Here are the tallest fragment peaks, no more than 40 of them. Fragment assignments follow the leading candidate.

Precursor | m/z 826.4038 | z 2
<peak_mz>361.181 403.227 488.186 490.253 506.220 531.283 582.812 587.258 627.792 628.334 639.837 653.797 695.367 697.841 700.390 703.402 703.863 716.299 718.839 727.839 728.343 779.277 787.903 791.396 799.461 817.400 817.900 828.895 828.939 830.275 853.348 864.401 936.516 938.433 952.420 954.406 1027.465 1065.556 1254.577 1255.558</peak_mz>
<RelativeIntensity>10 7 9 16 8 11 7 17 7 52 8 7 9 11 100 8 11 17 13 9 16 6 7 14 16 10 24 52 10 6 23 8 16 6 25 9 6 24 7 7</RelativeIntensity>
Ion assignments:
  700.390 y6
  952.420 b8
  817.900 precursor-NH3^2+
  1065.556 y9
  853.348 b7
  587.258 b5
  716.299 b6
  490.253 y4
  799.461 y7
  936.516 y8
  703.863 y12^2+
  817.400 precursor-H2O^2+
  488.186 b4
  639.837 y11^2+
  582.812 y10^2+
  403.227 y3
Rank 1: NMQNVEHVPLSLDR [0.99]
PTMs: none | Calculated monoisotopic mass: 1650.8148 Da | Precursor mass error: -13.2 ppm | Matched intensity: 53% | Bond coverage: 9 of 13 | Neutral mass: 1650.793 Da | Order taken from the database: N1-M2, P9-L10, L12-R14

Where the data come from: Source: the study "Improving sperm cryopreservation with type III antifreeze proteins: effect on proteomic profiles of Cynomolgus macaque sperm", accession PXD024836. Proteolysis was carried out with trypsin. Acquisition was done on timsTOF Pro.